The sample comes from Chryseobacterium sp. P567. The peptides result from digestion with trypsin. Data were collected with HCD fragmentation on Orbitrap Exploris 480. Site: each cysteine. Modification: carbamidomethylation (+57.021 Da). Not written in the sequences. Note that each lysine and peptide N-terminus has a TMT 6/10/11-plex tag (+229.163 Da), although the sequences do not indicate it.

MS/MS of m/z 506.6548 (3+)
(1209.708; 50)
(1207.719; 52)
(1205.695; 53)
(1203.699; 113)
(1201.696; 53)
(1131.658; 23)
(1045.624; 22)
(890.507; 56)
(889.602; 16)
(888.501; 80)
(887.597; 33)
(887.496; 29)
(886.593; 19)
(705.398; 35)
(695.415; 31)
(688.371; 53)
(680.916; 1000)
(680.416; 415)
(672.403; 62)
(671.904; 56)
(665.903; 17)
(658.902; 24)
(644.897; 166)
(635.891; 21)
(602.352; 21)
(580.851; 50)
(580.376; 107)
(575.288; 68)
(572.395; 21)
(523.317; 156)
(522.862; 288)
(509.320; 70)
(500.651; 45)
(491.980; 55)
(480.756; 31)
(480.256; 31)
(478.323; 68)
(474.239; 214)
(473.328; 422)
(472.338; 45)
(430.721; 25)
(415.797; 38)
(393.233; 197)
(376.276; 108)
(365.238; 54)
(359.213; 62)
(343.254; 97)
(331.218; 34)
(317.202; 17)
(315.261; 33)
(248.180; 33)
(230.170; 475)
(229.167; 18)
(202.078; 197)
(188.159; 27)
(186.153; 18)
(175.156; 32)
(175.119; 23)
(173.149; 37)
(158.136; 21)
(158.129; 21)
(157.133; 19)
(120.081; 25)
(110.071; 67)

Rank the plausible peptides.
EN[Deamidated]TLKPK, very high, 99%

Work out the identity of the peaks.
230.17 is intact tag | 331.22 is a1 | 359.21 is b1 | 376.28 is y1 | 415.80 is y3++ | 472.34 is y4++ | 473.33 is y2 | 474.24 is b2 | 500.65 is precursor-H2O+++ | 522.86 is y5++ | 523.32 is b5++ | 572.40 is TLK internal | 575.29 is b3 | 580.38 is y6++ | 688.37 is b4 | 1045.62 is b5

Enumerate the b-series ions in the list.
b1, b2, b3, b4 and b5.

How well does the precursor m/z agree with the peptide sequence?
Since the calculated m/z is 506.6551, the error works out to -0.5 ppm.